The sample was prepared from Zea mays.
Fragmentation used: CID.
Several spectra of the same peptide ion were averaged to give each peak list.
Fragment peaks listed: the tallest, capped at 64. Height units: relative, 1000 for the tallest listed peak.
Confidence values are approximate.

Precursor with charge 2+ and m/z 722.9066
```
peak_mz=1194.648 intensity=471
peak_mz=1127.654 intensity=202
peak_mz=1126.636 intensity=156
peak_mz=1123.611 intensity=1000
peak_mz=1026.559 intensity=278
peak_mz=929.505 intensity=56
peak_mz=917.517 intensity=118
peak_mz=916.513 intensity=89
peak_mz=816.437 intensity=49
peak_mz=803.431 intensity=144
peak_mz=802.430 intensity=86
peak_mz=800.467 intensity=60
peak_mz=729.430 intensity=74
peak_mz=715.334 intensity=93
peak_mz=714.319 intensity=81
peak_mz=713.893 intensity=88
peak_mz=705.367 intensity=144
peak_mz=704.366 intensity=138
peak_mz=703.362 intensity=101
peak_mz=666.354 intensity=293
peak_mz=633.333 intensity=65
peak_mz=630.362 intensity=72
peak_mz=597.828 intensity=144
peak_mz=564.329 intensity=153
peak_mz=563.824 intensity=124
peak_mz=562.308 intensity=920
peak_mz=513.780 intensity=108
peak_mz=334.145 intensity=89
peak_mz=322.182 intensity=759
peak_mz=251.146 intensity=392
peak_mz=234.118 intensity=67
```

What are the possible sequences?
1. IHAPPEAVWAVVR [99%]

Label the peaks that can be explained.
630.362 -> y5, 729.430 -> y6, 800.467 -> y7, 929.505 -> y8, 1026.559 -> y9, 513.780 -> y9²⁺, 1123.611 -> y10, 562.308 -> y10²⁺, 1194.648 -> y11, 597.828 -> y11²⁺, 666.354 -> y12²⁺, 251.146 -> b2, 322.182 -> b3, 713.893 -> parent-H2O²⁺

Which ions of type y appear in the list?
y5, y6, y7, y8, y9, y10, y11 and y12.

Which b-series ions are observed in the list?
b2 and b3.

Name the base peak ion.
The identity of the m/z 1123.611 peak is y10: the last 10 residues (PPEAVWAVVR), charge 1+.